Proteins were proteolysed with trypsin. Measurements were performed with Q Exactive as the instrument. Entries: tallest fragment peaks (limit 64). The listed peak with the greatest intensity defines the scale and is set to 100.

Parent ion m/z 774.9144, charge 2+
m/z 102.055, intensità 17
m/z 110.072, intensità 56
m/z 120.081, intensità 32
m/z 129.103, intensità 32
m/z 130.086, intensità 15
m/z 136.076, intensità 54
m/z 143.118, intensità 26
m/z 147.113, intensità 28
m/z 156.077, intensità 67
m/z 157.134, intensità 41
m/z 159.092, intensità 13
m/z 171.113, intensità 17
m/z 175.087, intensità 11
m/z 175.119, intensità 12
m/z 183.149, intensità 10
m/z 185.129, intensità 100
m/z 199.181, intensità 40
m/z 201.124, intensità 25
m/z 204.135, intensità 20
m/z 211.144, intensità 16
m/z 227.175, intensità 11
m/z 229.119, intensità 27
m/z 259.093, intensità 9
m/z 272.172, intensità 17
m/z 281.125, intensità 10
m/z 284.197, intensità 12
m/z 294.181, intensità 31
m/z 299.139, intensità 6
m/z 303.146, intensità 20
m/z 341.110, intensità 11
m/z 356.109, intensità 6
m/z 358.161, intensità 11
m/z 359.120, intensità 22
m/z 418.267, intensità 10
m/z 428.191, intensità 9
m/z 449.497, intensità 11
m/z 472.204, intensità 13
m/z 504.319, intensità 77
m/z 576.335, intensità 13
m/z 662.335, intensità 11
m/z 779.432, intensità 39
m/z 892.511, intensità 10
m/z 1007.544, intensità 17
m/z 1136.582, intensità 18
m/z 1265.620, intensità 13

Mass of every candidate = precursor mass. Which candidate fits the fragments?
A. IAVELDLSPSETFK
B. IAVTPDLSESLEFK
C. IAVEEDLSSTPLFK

C, i.e. IAVEEDLSSTPLFK. Matched ions (b and y): 6 for A, 5 for B and 10 for C.

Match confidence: almost certain
Peak labels: 102.055 is imm E, 120.081 is imm F, 129.103 is y1-H2O, 130.086 is y1-NH3, 143.118 is internal AV-CO, 147.113 is y1, 157.134 is a2, 171.113 is internal AV, 183.149 is internal PL-CO, 185.129 is b2, 201.124 is internal LS, 211.144 is internal PL, 229.119 is internal VE, 259.093 is internal EE, 284.197 is b3, 294.181 is y2, 358.161 is internal VEE, 504.319 is y4, 779.432 is y7, 892.511 is y8, 1007.544 is y9, 1136.582 is y10, 1265.620 is y11